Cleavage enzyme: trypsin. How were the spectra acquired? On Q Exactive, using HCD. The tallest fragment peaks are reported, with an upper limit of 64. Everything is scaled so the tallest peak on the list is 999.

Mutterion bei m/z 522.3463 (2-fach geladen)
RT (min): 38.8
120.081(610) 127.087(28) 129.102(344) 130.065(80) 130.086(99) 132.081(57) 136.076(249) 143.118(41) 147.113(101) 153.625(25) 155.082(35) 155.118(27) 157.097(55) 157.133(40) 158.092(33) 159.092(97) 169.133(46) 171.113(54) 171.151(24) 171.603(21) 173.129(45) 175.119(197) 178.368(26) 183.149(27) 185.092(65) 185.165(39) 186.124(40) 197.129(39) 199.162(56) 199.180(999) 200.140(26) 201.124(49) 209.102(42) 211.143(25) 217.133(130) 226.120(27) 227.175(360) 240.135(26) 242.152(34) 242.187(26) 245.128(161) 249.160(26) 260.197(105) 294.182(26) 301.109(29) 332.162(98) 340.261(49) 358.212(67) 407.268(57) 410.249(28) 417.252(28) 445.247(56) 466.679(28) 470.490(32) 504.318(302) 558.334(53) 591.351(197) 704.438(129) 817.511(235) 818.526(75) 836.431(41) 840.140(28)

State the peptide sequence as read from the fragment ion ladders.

Charge 2+ and m/z 522.3463 put the neutral mass of the precursor at 1042.678 Da.

y-ion ladder, read starting at the C-terminus, from H2O plus a proton (19.018):
y1 147.113: +128.095 = K
y2 260.197: +113.084 = L/I
y3 407.268: +147.071 = F
y4 504.318: +97.050 = P
y5 591.351: +87.033 = S
y6 704.438: +113.087 = L/I
y7 817.511: +113.073 = L/I
What remains between the final y ion and the whole peptide (MH+)? 226.17 = perhaps L/I + L/I

b series from the N-terminal end, starting value H+ (1.007):
b2 227.175: +226.168 = perhaps L/I + L/I
b3 340.261: +113.086 = L/I

Together the steps give [gap 226.168]LLSPFLK, with each open stretch written as its mass. Leu and Ile weigh the same, so both are written L.

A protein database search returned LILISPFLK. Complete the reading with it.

LI weighs 226.168, for the gap of 226.168.
The peptide's calculated mass is 1042.679 Da.

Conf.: confident, 99%
Ion assignments: 147.113 y1 +K, 260.197 y2 +L, 407.268 y3 +F, 504.318 y4 +P, 591.351 y5 +S, 704.438 y6 +I, 817.511 y7 +L, 227.175 b2 +LI, 340.261 b3 +L, 129.102 y1-H2O, 130.086 y1-NH3, 242.187 y2-H2O, 199.180 a2, 157.097 SP-CO internal, 173.129 IS-CO internal, 185.092 SP internal, 201.124 IS internal, 217.133 PF-CO internal, 245.128 PF internal, 332.162 SPF internal, 358.212 PFL internal, 445.247 ISPF internal, 120.081 imm. F